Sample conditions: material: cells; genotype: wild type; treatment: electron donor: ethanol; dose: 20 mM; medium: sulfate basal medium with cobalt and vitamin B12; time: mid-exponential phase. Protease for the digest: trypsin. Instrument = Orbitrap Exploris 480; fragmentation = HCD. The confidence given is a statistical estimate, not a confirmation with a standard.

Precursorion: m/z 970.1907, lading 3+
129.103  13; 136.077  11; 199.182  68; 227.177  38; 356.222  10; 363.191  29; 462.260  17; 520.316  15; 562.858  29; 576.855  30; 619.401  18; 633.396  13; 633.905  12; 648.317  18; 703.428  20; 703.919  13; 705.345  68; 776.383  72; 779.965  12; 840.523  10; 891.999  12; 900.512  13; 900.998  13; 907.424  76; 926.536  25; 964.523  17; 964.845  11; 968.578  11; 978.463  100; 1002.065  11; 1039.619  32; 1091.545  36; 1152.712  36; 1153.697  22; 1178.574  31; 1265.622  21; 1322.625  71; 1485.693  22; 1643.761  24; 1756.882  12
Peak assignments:
y3: 363.191
y4: 462.260
y6: 648.317
y7: 705.345
y8: 776.383
y9: 907.424
y10: 978.463
y11: 1091.545
y12: 1178.574
y13: 1265.622
y14: 1322.625
y15: 1485.693
y17: 1643.761
b2: 227.177
b3: 356.222
b7: 840.523
b8: 968.578
b9: 1039.619
b9++: 520.316
b10: 1152.712
b10++: 576.855
b11++: 633.396
y1-H2O: 129.103
b13-H2O++: 703.428
b13-NH3++: 703.919
b17-H2O++: 900.512
b17-NH3++: 900.998
a2: 199.182
parent-NH3+++: 964.523
immonium Y: 136.077
Leading candidate: LIEKEKVQAIIGTYGSSLAMAGGEVSEK 99%
PTMs: none
Elemental formula: C127H214N32O43S
Error: +8.2 ppm
Explained intensity: 85%
Bond coverage: 19 of 27
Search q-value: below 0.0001
Measured neutral mass: 2907.550 Da